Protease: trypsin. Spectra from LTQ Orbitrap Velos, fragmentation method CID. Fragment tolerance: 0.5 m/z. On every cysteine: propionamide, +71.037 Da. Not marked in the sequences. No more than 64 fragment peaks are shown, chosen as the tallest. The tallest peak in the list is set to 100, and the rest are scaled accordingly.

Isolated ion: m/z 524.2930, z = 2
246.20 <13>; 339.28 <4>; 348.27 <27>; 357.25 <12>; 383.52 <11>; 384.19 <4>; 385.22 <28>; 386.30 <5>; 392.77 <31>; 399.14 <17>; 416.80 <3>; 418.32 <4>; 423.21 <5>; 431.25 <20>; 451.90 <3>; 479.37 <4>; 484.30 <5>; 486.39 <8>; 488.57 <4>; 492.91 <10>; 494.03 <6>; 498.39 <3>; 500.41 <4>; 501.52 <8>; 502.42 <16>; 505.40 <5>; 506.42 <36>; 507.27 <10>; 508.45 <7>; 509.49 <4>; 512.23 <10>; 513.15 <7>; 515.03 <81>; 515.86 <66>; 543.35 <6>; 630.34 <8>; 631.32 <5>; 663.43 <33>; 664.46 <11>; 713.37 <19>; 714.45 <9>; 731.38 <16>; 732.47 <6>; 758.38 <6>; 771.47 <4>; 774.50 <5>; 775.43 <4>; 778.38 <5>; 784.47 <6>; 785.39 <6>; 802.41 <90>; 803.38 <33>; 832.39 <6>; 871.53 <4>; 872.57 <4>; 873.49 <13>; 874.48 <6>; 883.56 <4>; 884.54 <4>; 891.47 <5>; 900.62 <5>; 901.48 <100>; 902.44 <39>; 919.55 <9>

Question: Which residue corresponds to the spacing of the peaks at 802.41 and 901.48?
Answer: That is a gap of 99.07, so it matches valine (V) (residue mass 99.07).

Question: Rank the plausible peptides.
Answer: RLDSASTAVK (confidence 0.99)

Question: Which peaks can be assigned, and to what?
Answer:
y2: 246.20
a3: 357.25
b3: 385.22
b3 iso1: 386.30
y4: 418.32
y5: 505.40
parent-H2O++: 515.03
b5: 543.35
b6: 630.34
y7: 663.43
y7 iso1: 664.46
b7-H2O: 713.37
b7-H2O iso1: 714.45
b7: 731.38
b7 iso1: 732.47
y8: 778.38
b8-H2O: 784.47
b8: 802.41
b8 iso1: 803.38
y9-H2O or a9: 873.49
b9-H2O: 883.56
b9-NH3: 884.54
y9: 891.47
b9: 901.48
b9 iso1: 902.44